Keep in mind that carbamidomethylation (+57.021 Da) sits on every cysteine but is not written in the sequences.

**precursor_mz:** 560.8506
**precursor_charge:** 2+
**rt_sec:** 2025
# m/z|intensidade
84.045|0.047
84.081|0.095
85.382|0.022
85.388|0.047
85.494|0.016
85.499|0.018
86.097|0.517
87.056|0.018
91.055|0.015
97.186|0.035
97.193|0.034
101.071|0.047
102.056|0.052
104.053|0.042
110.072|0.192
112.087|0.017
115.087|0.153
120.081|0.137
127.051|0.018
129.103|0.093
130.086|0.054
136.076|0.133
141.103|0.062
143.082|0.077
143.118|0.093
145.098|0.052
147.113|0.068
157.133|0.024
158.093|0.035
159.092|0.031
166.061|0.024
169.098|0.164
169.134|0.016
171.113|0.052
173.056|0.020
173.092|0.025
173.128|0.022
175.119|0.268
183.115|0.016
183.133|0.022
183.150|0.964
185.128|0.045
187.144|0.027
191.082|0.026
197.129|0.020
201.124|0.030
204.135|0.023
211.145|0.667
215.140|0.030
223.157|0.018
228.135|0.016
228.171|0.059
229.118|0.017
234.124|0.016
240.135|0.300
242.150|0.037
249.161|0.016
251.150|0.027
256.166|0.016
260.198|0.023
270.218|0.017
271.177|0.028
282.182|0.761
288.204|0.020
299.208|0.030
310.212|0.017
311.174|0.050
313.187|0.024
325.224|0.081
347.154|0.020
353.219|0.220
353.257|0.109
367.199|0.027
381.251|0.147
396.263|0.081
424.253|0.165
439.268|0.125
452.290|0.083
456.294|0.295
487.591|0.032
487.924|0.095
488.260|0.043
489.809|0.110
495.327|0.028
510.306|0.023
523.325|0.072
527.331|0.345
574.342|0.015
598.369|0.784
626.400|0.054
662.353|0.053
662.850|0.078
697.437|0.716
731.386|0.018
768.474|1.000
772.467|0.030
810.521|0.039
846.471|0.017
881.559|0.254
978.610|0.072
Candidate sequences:
1. AAPAIAAAPVLR (confidence 99%)
Mods: none
Calculated monoisotopic mass: 1119.6764 Da
Backbone bonds with an ion: 7 of 11
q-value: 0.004
Observed mass: 1119.687 Da
Stretches of unproven order: A7-V10
Explained peaks: 175.119 y1 | 288.204 y2 | 626.400 y6 | 697.437 y7 | 810.521 y8 | 881.559 y9 | 978.610 y10 | 489.809 y10(2+) | 143.082 b2 | 240.135 b3 | 311.174 b4 | 424.253 b5 | 158.093 y1-NH3 | 271.177 y2-NH3 | 115.087 a2 | 396.263 a5 | 256.166 internal AIA | 282.182 internal PAI | 310.212 internal PVL | 353.219 internal APAI | 381.251 internal APVL | 86.097 immonium L/I | 112.087 immonium R-NH3

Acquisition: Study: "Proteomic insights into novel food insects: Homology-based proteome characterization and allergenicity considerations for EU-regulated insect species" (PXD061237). Experimental condition: material: dried whole insect powder. Protein digestion was performed with trypsin. Instrument | Q Exactive HF.